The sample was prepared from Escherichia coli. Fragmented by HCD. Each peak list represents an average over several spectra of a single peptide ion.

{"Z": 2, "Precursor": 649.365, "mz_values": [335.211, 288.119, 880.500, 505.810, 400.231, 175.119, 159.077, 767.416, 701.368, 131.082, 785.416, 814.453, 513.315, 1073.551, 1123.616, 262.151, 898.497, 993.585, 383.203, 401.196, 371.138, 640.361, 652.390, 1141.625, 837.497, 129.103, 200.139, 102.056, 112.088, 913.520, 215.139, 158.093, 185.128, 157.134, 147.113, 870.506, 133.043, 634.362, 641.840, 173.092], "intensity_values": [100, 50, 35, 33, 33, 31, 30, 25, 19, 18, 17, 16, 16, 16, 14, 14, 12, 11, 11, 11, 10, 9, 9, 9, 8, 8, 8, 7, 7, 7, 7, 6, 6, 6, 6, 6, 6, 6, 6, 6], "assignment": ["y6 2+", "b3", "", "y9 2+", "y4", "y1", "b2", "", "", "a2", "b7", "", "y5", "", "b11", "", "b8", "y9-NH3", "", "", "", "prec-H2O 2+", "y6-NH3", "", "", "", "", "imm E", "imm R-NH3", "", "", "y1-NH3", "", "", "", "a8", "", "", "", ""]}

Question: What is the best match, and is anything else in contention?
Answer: SAEILDRIPAGR
ID confidence: confident, 99%

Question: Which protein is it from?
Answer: 2-dehydro-3-deoxy-D-gluconate 5-dehydrogenase (kduD, P37769), residues 206 to 217.

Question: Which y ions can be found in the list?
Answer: y1, y4, y5, y6 and y9.

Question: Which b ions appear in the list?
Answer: b2, b3, b7, b8 and b11.

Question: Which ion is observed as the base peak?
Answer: The ion y6 2+ accounts for m/z 335.211: the last 6 residues (RIPAGR), charge 2+.